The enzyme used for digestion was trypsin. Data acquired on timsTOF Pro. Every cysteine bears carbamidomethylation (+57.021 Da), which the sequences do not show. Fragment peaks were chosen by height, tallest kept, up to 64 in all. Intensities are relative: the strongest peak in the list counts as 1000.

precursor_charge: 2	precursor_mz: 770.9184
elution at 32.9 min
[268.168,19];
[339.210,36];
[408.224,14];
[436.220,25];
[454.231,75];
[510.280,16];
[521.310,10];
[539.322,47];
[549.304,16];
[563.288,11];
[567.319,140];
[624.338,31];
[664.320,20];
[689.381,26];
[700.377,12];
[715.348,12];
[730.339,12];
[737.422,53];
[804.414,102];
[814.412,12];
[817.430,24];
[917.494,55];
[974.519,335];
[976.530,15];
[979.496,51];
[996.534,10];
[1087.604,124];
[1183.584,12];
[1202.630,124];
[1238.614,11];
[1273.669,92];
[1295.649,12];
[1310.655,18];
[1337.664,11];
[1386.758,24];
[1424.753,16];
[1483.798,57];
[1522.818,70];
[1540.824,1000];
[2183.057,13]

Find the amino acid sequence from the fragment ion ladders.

Precursor m/z 770.9184 at 2+ works out to 1539.822 Da neutral mass.

y ions read from the C-terminal end; the starting point is water plus a proton (19.018):
y(n) 689.381: +670.363 = an unread stretch
y(n) 804.414: +115.033 = D
y(n) 917.494: +113.080 = L/I
y(n) 974.519: +57.025 = G
y(n) 1087.604: +113.085 = L/I
y(n) 1202.630: +115.026 = D
y(n) 1273.669: +71.039 = A
y(n) 1386.758: +113.089 = L/I
y(n) 1483.798: +97.040 = P
Step from the final y ion to the whole peptide (MH+): 57.03 = G

b series, reading in from the N-terminus, initial value a proton (1.007):
b(n) 268.168: +267.161 = an unread stretch
b(n) 454.231: +186.063 = a gap that could be W, or A + D, or E + G
b(n) 567.319: +113.088 = L/I
b(n) 624.338: +57.019 = G
b(n) 737.422: +113.084 = L/I
b(n) 1295.649: +558.227 = an unread stretch
Subtracting water and the last b ion from MH+: 227.17 = a gap that could be K + V

Given the precursor mass, the b ion at 1295.649 and the y ion at 689.381 break bonds that are 443.19 apart: an unread stretch

Partial sequence: GPLADLGLD<443.19><227.17>. L is written for L/I.

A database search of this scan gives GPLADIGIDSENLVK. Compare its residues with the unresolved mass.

443.19 = SENL (calculated 443.202)
227.17 = VK (calculated 227.163)
Whole peptide: calculated 1539.814 Da, measured 1539.822.

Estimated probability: 0.99
Fragment ions: 268.17 -> b3 | 436.22 -> b5-H2O | 454.23 -> b5 | 539.32 -> a6 | 549.30 -> b6-H2O | 567.32 -> b6 | 624.34 -> b7 | 689.38 -> y6 | 737.42 -> b8 | 804.41 -> y7 | 917.49 -> y8 | 974.52 -> y9 | 1087.60 -> y10 | 1202.63 -> y11 | 1273.67 -> y12 | 1295.65 -> b13 | 1386.76 -> y13 | 1483.80 -> y14 | 1540.82 -> precursor